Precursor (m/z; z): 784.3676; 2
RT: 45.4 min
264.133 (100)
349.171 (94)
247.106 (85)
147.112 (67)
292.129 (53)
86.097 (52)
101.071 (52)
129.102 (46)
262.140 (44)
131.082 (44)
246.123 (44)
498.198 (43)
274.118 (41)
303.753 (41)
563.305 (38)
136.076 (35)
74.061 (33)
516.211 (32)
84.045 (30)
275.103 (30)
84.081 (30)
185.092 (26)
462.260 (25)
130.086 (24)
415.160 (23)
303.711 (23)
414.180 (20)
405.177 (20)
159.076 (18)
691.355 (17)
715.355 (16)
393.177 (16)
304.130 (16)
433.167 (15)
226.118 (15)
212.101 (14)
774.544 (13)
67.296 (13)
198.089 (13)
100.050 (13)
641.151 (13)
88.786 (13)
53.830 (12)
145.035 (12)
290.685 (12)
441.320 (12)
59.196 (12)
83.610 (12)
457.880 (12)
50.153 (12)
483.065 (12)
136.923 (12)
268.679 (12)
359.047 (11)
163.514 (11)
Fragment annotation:
| m/z | ion |
|---|---|
| 147.112 | y1 |
| 262.140 | y2 |
| 349.171 | y3 |
| 462.260 | y4 |
| 563.305 | y5 |
| 691.355 | y6 |
| 292.129 | b2 |
| 129.102 | y1-H2O |
| 130.086 | y1-NH3 |
| 274.118 | b2-H2O |
| 275.103 | b2-NH3 |
| 433.167 | b4-NH3 |
| 101.071 | a1 |
| 264.133 | a2 |
| 131.082 | int GT-CO |
| 159.076 | int GT |
| 393.177 | int YQT |
| 74.061 | imm. T |
| 84.045 | imm. Q-NH3 |
| 84.081 | imm. K-NH3 |
| 86.097 | imm. L/I |
| 136.076 | imm. Y |
Rank 1: QYGTTYYQTISDK
Reliability: secure
Could also be: none
Mods: none; Theoretical neutral mass: 1566.7202 Da; Error: +0.3 ppm; Intensity explained: 58%; Bonds covered: 7 of 12; Specificity: one end was not made by the enzyme; Order not fixed by the main ion series: Q1-Y2, G3-Y7

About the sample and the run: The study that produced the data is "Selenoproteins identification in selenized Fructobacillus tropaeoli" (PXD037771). The material is from Fructobacillus tropaeoli. Experimental condition: strain: CRL 2034; material: cell-free extract; medium: MRSf; time: 24 h growth; extract: size-exclusion chromatography selenium peak fraction, trypsin digest. enzyme=trypsin. Instrument: Q Exactive HF, HCD.